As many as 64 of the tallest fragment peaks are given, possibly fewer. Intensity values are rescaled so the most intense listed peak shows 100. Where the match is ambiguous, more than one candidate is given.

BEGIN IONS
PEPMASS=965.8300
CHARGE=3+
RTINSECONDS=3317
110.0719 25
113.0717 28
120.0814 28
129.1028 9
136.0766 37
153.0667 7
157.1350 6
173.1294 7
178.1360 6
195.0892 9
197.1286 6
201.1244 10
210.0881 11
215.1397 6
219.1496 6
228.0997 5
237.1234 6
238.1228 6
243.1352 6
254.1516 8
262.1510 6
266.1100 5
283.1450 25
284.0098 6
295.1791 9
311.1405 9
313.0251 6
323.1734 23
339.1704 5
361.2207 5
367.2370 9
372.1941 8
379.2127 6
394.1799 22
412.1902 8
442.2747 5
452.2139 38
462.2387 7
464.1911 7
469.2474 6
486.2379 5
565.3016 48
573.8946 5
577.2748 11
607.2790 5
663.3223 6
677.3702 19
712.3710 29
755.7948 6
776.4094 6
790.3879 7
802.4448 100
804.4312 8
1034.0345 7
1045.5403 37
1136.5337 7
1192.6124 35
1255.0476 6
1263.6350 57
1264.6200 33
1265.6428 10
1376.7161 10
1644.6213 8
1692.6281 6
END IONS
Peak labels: 262.15 = y2+ +SR, 361.22 = y3+ +V, 802.44 = y8+, 1045.54 = y10+ +NE, 1192.61 = y11+ +F, 1263.64 = y12+ +A, 1376.72 = y13+ +I, 1034.03 = y21++, 228.10 = b3+ +(ac)-AGG, 153.07 = b2-H2O+, 210.09 = b3-H2O+, 323.17 = b4-H2O+, 452.21 = b5-H2O+, 565.30 = b6-H2O+, 712.37 = b7-H2O+, 173.13 = internal-SL-CO, 195.09 = internal-GH, 201.12 = internal-SL, 215.14 = internal-IE-CO, 243.14 = internal-IE, 379.21 = internal-GHIA, 110.07 = imm H, 120.08 = imm F
Candidate peptides:
1) (ac)-AGGIELFVGGIGPDGHIAFNEPGSSLVSR 90%
Theoretical neutral mass: 2894.4563 Da; Precursor mass error: +4.1 ppm; Intensity explained: 56%; Bond coverage: 9 of 28; Taxon: Homo sapiens; Neutral mass: 2894.468 Da

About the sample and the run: The sample was taken from Homo sapiens. The fragments were produced by HCD.